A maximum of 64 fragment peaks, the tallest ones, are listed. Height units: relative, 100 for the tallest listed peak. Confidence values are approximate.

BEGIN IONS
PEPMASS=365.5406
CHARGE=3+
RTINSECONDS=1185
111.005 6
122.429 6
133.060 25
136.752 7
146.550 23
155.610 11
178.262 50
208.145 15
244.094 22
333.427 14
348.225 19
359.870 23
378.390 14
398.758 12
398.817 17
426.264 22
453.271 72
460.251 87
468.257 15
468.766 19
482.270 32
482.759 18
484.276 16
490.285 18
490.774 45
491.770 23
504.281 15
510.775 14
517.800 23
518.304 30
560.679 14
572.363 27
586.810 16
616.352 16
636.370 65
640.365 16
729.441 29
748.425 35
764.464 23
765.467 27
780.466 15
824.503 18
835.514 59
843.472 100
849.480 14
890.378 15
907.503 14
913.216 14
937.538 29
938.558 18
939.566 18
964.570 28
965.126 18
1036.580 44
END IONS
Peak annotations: y7++ at 426.26 | y8++ at 490.29 | z5+ at 636.37 | z6+ at 764.46 | z7+ at 835.51 | b2+ at 244.09 | c1+ at 133.06 | c4+ at 460.25 | c5+ at 616.35 | c6+ at 729.44 | c7+ at 843.47 | c8++ at 490.77 | z8+H+ at 964.57 | p-NH3+++ at 359.87
Match: DQAKRINHI [secure, 99%]
Modified residues: none | Calculated mass: 1093.5992 Da | Precursor mass error: +0.7 ppm | Bonds covered: 8 of 8 | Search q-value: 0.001 | Protein match: Histamine H2 receptor (HRH2, P25021) | Protein positions: 211-219 | Precursor neutral mass: 1093.600 Da | Order taken from the database: none

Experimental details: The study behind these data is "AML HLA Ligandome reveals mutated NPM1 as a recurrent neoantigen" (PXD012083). Taxonomy: Homo sapiens. Experimental condition: clinical group: acute myeloid leukemia; extract: HLA-bound peptides (immunoprecipitation). Protease treatment was omitted before the peptides were measured. Ion dissociation was performed by EThcD.